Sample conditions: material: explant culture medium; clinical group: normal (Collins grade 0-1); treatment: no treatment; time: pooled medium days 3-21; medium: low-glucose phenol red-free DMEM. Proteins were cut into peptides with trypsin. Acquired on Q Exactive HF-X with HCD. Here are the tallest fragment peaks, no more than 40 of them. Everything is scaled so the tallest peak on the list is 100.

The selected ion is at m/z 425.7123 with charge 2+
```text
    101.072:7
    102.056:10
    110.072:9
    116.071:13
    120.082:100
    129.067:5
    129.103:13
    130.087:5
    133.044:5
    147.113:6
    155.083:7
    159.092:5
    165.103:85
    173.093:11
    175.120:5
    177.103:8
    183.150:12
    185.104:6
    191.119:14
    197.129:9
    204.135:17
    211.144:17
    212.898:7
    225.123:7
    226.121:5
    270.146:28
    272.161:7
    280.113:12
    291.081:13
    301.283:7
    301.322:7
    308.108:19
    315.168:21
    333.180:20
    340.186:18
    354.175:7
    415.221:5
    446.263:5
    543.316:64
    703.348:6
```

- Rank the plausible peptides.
  FC(cam)PLEGK
Match confidence: high, 99%

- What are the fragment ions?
  Imm-F at 120.082 | y5 at 543.316 | y3-H2O at 315.168 | y3 at 333.180 | b2 at 308.108 | PLE internal at 340.186 | y2 at 204.135 | PL internal at 211.144 | y1-H2O at 129.103 | a2 at 280.113 | PL-CO internal at 183.150 | Imm-E at 102.056 | y5++ at 272.161 | y6 at 703.348 | y1 at 147.113 | y4 at 446.263 | Imm-C(cam) at 133.044 | y1-NH3 at 130.087